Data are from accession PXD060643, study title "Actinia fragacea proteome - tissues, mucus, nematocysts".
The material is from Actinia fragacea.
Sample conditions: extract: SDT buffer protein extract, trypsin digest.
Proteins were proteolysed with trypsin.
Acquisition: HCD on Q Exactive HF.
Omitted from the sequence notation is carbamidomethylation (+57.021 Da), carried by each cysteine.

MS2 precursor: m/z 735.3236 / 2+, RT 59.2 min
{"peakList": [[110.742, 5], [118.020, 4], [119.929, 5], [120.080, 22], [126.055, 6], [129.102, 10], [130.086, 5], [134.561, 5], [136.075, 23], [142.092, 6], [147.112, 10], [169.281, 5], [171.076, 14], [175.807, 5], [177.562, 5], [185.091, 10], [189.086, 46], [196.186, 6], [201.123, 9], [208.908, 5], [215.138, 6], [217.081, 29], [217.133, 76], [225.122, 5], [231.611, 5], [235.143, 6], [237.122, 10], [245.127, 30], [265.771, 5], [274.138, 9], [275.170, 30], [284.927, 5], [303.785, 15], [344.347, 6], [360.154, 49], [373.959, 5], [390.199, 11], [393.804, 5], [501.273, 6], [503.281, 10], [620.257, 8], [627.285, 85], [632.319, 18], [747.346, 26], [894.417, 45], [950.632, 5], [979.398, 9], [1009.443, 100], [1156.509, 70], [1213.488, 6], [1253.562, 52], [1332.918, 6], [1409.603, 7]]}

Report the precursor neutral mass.
With 1.00728 as the proton mass, (m/z − 1.00728) × 2 = 1468.633 Da.

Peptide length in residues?
It has 13 residues.

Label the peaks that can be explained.
120.08 [immonium F], 129.10 [y1-H2O], 130.09 [y1-NH3], 147.11 [y1], 189.09 [a2], 201.12 [y2-NH3], 217.08 [b2], 217.13 [internal-PF-CO], 245.13 [internal-PF], 275.17 [y3], 360.15 [internal-PFD], 390.20 [y4], 503.28 [y5], 627.29 [y11++], 632.32 [y6], 747.35 [y7], 894.42 [y8], 1009.44 [y9], 1156.51 [y10], 1253.56 [y11]

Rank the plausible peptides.
SEPFDFDELDGAK
Assignment confidence: confident, 99%
Runners-up: none

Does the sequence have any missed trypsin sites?
The peptide contains none.